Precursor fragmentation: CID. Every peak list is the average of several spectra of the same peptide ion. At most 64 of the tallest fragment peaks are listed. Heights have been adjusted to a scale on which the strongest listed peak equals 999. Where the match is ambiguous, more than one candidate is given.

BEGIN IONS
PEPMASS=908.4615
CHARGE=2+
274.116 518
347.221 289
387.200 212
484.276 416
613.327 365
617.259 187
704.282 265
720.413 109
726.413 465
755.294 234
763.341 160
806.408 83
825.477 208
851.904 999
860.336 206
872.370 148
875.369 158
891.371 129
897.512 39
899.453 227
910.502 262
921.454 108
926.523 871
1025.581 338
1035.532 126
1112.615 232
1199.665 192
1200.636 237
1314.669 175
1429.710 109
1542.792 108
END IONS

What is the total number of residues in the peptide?
16 residues.

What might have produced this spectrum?
IC(+57.02)IDDSSVTVLEHSLK
Probability correct: 99%

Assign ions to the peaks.
347.221 -> y3; 484.276 -> y4; 613.327 -> y5; 726.413 -> y6; 825.477 -> y7; 926.523 -> y8; 1025.581 -> y9; 1112.615 -> y10; 1199.665 -> y11; 1314.669 -> y12; 1429.710 -> y13; 1542.792 -> y14; 851.904 -> y15²⁺; 274.116 -> b2; 387.200 -> b3; 617.259 -> b5; 704.282 -> b6; 872.370 -> b8-H2O; 899.453 -> precursor-H2O²⁺

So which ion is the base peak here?
m/z 851.904 represents y15²⁺, namely the last 15 residues (CIDDSSVTVLEHSLK), charge 2+.